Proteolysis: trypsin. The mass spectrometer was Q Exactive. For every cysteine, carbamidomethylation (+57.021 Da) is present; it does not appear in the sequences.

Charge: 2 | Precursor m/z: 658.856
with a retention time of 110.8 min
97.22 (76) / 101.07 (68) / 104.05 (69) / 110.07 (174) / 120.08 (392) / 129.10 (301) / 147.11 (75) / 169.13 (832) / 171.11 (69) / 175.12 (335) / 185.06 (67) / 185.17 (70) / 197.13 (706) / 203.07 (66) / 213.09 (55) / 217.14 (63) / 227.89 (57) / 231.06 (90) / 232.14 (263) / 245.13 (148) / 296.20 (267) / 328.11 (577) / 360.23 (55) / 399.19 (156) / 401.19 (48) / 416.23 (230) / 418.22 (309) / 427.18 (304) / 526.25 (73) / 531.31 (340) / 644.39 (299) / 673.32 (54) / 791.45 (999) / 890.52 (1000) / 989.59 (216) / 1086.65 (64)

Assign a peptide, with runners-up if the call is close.
DDPVVFLLWGR
Estimated confidence: almost certain

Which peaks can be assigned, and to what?
890.52 = y7 | 791.45 = y6 | 169.13 = internal PV-CO | 197.13 = internal PV | 328.11 = b3 | 120.08 = immonium F | 531.31 = y4 | 175.12 = y1 | 418.22 = y3 | 427.18 = b4 | 644.39 = y5 | 296.20 = internal PVV | 232.14 = y2 | 989.59 = y8 | 399.19 = a4 | 231.06 = b2 | 526.25 = b5 | 203.07 = a2 | 1086.65 = y9 | 360.23 = internal VFL | 213.09 = internal DP | 673.32 = b6 | 401.19 = y3-NH3

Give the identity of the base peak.
Assignment for m/z 890.52: y7, i.e. the last 7 residues (VFLLWGR), charge 1+.

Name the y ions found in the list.
y1, y2, y3, y4, y5, y6, y7, y8 and y9.